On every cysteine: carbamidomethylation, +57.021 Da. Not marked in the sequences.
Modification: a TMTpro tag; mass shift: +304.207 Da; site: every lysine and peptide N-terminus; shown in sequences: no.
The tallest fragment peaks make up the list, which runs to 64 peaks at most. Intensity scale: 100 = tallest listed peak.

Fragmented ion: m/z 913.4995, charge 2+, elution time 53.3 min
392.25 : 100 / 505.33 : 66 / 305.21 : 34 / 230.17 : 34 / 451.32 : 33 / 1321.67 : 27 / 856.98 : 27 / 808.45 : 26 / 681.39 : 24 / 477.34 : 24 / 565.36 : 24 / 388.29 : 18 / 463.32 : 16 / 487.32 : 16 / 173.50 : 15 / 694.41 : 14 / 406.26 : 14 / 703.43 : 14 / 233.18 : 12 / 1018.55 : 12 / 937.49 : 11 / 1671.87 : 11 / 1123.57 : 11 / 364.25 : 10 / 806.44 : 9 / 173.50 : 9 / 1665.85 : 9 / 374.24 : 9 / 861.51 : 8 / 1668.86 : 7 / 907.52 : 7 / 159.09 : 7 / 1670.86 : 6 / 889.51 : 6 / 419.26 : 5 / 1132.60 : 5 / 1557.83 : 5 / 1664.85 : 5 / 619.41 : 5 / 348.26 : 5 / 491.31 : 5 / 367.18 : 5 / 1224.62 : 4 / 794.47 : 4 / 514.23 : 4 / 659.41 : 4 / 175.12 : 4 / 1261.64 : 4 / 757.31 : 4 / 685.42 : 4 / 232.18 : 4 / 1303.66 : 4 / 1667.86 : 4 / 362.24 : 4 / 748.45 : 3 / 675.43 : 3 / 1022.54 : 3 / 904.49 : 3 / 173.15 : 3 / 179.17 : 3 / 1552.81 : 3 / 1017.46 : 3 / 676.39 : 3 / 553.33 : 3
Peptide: SLPTWENENK (99%)
Modifications: only the fixed ones | Calculated mass: 1824.9867 Da | Precursor error: -1.2 ppm | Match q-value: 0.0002 | Protein: Cellular retinoic acid-binding protein 1 (Crabp1, P62966) | Location: 84-93 | Taxon: Rattus norvegicus | Neutral mass: 1824.984 Da
What each peak is: W immonium at 159.09; tag ion at 305.21; a1 at 364.25; b1 at 392.25; y1 at 451.32; a2 at 477.34; b2-H2O at 487.32; b2 at 505.33; int PTWE at 514.23; y2 at 565.36; a4 at 675.43; y3-H2O at 676.39; b4-H2O at 685.42; y3 at 694.41; b4 at 703.43; int PTWENE at 757.31; y4 at 808.45; a5 at 861.51; b5 at 889.51; precursor-H2O²⁺ at 904.49; y5 at 937.49; b6 at 1018.55; y6 at 1123.57; b7 at 1132.60; y7 at 1224.62; b8 at 1261.64; y8-H2O at 1303.66; y8 at 1321.67

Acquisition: The specimen is from Rattus norvegicus. The sample: material: whole brain. Protein cleavage by trypsin. Instrument: Orbitrap Fusion, HCD.